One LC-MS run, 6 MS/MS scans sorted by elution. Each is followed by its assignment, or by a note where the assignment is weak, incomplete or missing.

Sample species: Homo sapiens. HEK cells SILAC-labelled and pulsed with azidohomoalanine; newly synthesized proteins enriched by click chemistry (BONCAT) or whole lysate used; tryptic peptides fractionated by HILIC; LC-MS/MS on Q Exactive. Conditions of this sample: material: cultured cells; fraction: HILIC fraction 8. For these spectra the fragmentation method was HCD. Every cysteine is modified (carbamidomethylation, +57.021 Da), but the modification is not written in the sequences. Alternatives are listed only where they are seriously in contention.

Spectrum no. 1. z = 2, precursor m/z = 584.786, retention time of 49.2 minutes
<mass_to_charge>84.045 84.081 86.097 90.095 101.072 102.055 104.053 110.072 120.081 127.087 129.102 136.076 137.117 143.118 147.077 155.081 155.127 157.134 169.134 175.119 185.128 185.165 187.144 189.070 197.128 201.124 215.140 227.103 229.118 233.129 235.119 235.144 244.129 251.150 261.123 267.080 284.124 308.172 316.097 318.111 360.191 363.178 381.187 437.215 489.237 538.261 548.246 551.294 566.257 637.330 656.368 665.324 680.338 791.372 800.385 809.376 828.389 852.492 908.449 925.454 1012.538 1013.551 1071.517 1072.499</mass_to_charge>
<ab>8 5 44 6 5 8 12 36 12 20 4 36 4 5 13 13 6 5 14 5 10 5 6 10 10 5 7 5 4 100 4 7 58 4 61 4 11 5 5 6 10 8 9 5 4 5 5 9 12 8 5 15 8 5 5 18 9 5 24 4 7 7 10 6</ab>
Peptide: PYVEEGLHPQ - firm
Modifications: none
Bond coverage: 8 of 9
Assigned peaks: 84.045 imm E-H2O | 86.097 imm L/I | 101.072 imm Q | 102.055 imm E | 110.072 imm H | 136.076 imm Y | 147.077 y1 | 201.124 int. VE-CO | 227.103 y2-NH3 | 229.118 int. VE | 233.129 a2 | 235.119 int. HP | 244.129 y2 | 251.150 int. LH | 261.123 b2 | 308.172 int. GLH | 360.191 b3 | 363.178 y3-H2O | 381.187 y3 | 437.215 int. EGLH | 489.237 b4 | 551.294 y5 | 680.338 y6 | 791.372 y7-H2O | 809.376 y7 | 908.449 y8 | 925.454 b8 | 1071.517 y9

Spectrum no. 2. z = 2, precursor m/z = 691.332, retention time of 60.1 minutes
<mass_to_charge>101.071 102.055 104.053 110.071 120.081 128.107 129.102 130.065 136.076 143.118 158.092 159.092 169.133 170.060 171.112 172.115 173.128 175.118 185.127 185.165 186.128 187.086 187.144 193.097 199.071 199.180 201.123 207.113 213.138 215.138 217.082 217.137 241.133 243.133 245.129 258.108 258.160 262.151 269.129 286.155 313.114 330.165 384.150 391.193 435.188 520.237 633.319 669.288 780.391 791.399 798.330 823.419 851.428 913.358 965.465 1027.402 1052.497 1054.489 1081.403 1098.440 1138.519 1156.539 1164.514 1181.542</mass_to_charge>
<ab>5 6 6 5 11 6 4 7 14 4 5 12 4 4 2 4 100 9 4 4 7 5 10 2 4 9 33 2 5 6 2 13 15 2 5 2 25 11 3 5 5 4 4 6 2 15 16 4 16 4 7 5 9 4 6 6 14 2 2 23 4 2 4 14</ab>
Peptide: SIESNAFIEESR - firm
Modifications: none
Bond coverage: 10 of 11
Assigned peaks: 102.055 imm E | 120.081 imm F | 158.092 y1-NH3 | 173.128 a2 | 175.118 y1 | 199.071 int. ES-H2O | 201.123 b2 | 215.138 int. IE-CO | 217.082 int. ES | 243.133 int. IE | 262.151 y2 | 330.165 b3 | 391.193 y3 | 520.237 y4 | 633.319 y5 | 780.391 y6 | 851.428 y7 | 965.465 y8 | 1052.497 y9 | 1164.514 y10-NH3 | 1181.542 y10

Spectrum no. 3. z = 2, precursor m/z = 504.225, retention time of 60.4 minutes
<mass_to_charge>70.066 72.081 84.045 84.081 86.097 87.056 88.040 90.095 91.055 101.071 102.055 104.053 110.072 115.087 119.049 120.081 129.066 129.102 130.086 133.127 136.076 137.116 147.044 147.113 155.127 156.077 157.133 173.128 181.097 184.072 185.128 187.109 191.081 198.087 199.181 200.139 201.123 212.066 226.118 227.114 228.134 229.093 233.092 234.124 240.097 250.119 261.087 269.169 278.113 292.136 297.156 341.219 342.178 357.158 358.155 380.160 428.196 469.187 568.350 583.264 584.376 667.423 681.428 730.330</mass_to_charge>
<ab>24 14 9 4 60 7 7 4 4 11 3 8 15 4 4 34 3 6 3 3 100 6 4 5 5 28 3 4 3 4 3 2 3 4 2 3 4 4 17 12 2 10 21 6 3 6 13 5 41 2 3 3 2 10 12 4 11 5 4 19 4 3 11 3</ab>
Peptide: YNFPQMAH - good
Modifications: none
Bond coverage: 5 of 7
Assigned peaks: 70.066 imm P | 84.045 imm Q-NH3 | 87.056 imm N | 101.071 imm Q | 104.053 imm M | 110.072 imm H | 120.081 imm F | 136.076 imm Y | 156.077 y1 | 226.118 int. PQ | 227.114 y2 | 250.119 a2 | 261.087 b2-NH3 | 278.113 b2 | 292.136 y5++ | 357.158 y6-NH3++ | 358.155 y3 | 428.196 int. PQMA | 469.187 y4-NH3 | 583.264 y5 | 730.330 y6

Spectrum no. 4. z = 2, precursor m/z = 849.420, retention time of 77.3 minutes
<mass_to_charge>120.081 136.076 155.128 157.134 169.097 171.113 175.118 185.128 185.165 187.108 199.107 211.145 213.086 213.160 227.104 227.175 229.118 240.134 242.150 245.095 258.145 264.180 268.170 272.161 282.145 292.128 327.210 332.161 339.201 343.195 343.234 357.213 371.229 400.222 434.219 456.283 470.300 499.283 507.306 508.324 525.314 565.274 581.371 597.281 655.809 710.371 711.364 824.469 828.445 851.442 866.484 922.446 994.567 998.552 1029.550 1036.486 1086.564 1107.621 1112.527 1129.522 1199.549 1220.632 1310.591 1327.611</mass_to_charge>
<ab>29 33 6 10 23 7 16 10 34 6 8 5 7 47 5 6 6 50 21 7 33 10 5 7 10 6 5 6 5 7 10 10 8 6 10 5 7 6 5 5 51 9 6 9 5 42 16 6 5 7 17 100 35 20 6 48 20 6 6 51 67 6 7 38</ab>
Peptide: VSALQYNPDLYCVR - firm
Modifications: only the fixed ones
Bond coverage: 10 of 13
Assigned peaks: 136.076 imm Y | 157.134 int. AL-CO | 169.097 b2-H2O | 175.118 y1 | 185.128 int. AL | 187.108 b2 | 213.086 int. PD | 229.118 int. DL | 240.134 b3-H2O | 242.150 int. LQ | 258.145 b3 | 272.161 int. SAL | 292.128 int. QY | 343.234 a4 | 371.229 b4 | 400.222 int. SALQ | 434.219 y3 | 499.283 b5 | 597.281 y4 | 710.371 y5 | 922.446 y7 | 1036.486 y8 | 1199.549 y9 | 1310.591 y10-NH3 | 1327.611 y10

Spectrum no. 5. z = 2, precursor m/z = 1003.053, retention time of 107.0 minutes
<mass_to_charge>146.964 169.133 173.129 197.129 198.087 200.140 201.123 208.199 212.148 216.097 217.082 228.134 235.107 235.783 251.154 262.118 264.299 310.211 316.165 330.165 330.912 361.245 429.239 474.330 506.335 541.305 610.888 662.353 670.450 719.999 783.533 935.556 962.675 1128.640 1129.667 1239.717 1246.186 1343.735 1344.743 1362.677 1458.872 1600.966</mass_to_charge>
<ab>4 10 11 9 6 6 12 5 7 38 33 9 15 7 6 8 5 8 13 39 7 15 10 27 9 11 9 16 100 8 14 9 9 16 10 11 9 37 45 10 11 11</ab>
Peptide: FSVTNLSQTDEIPVLTLK - good
Modifications: none
Bond coverage: 7 of 17
Assigned peaks: 235.107 b2 | 310.211 int. IPV | 316.165 b3-H2O | 361.245 y3 | 474.330 y4 | 662.353 b6 | 670.450 y6 | 783.533 y7 | 1128.640 y10 | 1343.735 y12 | 1344.743 y12 iso1

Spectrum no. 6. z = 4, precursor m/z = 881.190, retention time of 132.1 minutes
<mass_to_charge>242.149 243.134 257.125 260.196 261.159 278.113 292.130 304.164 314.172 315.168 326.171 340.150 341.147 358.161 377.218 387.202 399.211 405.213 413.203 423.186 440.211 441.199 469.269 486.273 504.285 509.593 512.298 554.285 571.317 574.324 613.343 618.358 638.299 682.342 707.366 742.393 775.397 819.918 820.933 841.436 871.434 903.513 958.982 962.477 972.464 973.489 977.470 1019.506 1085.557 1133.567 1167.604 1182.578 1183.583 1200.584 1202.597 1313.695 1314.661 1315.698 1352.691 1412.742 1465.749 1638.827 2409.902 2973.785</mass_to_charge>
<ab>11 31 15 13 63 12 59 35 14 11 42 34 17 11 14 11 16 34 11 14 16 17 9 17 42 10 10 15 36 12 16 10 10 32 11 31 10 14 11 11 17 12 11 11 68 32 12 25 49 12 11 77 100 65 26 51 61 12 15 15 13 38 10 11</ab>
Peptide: SFGLVIQQVFDN(+0.98)GSIYNPEVLDITEETLHSR - tentative; else SFGLVIQQVFDNGSIYN(+0.98)PEVLDITEETLHSR - speculative; else SFGLVIQQ(+0.98)VFDNGSIYNPEVLDITEETLHSR - speculative; else SFGLVIQ(+0.98)QVFDNGSIYNPEVLDITEETLHSR - speculative
Too few site-determining ions to place the modification firmly.
Assigned peaks, assuming the first: 242.149 int. IQ | 257.125 int. QQ | 278.113 int. YN | 292.130 b3 | 326.171 int. PEV | 341.147 int. NPE | 377.218 a4 | 387.202 b4-H2O | 399.211 y3 | 405.213 b4 | 486.273 b5-H2O | 504.285 b5 | 512.298 y4 | 554.285 int. PEVLD | 613.343 y5 | 742.393 y6 | 819.918 y14++ | 871.434 y7 | 972.464 y8 | 1085.557 y9 | 1182.578 y10-H2O | 1183.583 y10-H2O iso1 | 1200.584 y10 | 1313.695 y11 | 1412.742 y12 | 1638.827 y14